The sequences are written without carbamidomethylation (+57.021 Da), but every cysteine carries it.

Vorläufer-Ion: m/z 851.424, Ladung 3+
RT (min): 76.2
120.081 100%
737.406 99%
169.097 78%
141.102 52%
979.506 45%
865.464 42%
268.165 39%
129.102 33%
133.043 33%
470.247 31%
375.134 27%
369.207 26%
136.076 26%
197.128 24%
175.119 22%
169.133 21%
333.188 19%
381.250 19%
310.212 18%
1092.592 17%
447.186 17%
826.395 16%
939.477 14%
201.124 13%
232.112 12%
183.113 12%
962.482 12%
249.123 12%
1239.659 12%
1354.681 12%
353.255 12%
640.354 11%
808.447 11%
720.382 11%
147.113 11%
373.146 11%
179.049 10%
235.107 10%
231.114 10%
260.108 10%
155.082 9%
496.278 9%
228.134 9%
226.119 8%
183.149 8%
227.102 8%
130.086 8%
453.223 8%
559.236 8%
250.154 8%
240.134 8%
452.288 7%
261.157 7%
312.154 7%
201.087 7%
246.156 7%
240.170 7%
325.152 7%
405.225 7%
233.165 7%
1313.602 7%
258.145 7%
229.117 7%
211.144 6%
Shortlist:
#1 APVLADDSGLCVDFLNGAPGIHSAR (confidence 99%)
Modified residues: only the fixed ones; Elemental formula: C110H174N32O36S; Theoretical neutral mass: 2551.2489 Da; Intensity explained: 79%
Ions assigned:
120.081  F immonium
133.043  C(cam) immonium
141.102  a2+
155.082  int PG
169.097  b2+
169.133  int PV-CO
175.119  y1+
197.128  int PV
226.119  int GAP
228.134  int LN
232.112  int CV-CO
240.134  int SGL-H2O
240.170  a3+
246.156  y2+
250.154  b3-H2O+
258.145  int SGL
260.108  int CV
268.165  b3+
310.212  int PVL
333.188  y3+
353.255  a4+
369.207  y7++
375.134  int CVD
381.250  b4+
405.225  int PGIH
452.288  b5+
453.223  y4-NH3+
470.247  y4+
496.278  int PVLAD
640.354  y6+
720.382  y7-NH3+
737.406  y7+
808.447  y8+
826.395  b9+
865.464  y9+
939.477  b10+
962.482  y10-NH3+
979.506  y10+
1092.592  y11+
1239.659  y12+
1313.602  b13+
1354.681  y13+

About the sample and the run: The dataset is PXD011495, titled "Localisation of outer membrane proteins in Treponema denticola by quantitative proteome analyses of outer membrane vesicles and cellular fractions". The origin of the sample is Treponema denticola ATCC 35405. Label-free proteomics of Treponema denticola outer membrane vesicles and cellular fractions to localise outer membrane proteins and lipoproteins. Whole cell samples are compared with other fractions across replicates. Proteins were digested with trypsin. The mass spectrometer used for acquisition was Q Exactive.